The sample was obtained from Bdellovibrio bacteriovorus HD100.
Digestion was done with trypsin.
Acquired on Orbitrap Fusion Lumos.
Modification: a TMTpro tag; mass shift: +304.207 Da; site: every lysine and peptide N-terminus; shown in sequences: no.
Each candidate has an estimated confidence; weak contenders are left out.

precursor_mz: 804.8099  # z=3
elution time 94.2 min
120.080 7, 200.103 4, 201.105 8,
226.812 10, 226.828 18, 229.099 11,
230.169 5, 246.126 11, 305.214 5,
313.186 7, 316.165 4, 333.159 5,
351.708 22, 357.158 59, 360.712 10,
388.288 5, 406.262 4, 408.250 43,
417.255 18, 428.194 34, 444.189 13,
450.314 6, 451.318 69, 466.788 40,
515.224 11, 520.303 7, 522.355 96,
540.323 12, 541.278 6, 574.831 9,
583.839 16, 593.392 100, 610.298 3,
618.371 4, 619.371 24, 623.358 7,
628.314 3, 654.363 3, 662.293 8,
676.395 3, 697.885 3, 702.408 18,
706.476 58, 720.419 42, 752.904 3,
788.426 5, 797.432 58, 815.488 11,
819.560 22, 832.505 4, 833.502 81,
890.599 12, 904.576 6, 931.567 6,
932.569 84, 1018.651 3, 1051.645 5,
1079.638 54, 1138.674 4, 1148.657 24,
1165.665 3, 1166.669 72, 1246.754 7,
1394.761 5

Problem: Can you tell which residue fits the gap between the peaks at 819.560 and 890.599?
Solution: The difference is 71.039, which corresponds to alanine (A), residue mass 71.037.

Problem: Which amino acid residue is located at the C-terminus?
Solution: Lysine (K).

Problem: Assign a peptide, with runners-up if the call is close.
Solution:
1) TNVTLVFSPMQALLAAK (prob. 99%)

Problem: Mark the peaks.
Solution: {"120.080": "imm(F)", "200.103": "QA internal", "201.105": "PM-CO internal", "229.099": "PM internal", "305.214": "whole tag", "313.186": "QAL internal", "357.158": "PMQ internal", "406.262": "b1", "428.194": "PMQA internal", "444.189": "SPMQ internal", "451.318": "y1", "520.303": "b2", "522.355": "y2", "541.278": "PMQAL internal", "593.392": "y3", "619.371": "b3", "654.363": "PMQALL internal", "702.408": "b4-H2O", "706.476": "y4", "720.419": "b4", "815.488": "b5-H2O", "819.560": "y5", "833.502": "b5", "890.599": "y6", "904.576": "a6", "932.569": "b6", "1018.651": "y7", "1051.645": "a7", "1079.638": "b7", "1138.674": "a8", "1148.657": "b8-H2O", "1166.669": "b8", "1246.754": "y9", "1394.761": "b10"}

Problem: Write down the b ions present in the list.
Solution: b1, b2, b3, b4, b5, b6, b7, b8 and b10.